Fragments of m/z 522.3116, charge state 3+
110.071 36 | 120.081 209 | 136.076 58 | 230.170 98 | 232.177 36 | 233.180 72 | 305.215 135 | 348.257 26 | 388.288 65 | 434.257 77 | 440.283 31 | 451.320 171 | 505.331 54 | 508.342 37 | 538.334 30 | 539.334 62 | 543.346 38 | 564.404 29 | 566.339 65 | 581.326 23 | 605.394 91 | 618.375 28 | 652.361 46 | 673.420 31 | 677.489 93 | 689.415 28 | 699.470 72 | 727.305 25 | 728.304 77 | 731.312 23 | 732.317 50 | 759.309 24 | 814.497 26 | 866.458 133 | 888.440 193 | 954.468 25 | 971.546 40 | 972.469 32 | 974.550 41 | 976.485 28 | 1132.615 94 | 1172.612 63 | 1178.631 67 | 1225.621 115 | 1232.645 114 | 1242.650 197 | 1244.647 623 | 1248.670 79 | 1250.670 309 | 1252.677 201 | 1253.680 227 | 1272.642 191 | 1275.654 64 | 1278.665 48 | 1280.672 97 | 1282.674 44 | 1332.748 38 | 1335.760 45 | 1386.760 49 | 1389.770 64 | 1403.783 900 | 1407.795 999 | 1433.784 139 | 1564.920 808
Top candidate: [+304.2071]-EFAVDIIK[+304.2071] + a sodium ion in place of a proton (+21.982 Da) (site open) - possible
Matched peaks:
Imm-F: 120.081
intact tag: 305.215
b1: 434.257
y1: 451.320
y2: 564.404
y7++: 566.339
b2: 581.326
b3: 652.361
y3: 677.489
y4: 814.497
b5: 888.440
parent: 1564.920

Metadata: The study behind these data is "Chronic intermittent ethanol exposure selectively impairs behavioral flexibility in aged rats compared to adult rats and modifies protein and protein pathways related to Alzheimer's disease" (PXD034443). In terms of species, the sample is from Rattus norvegicus. Protease used: trypsin. For these measurements the instrument was Q Exactive HF.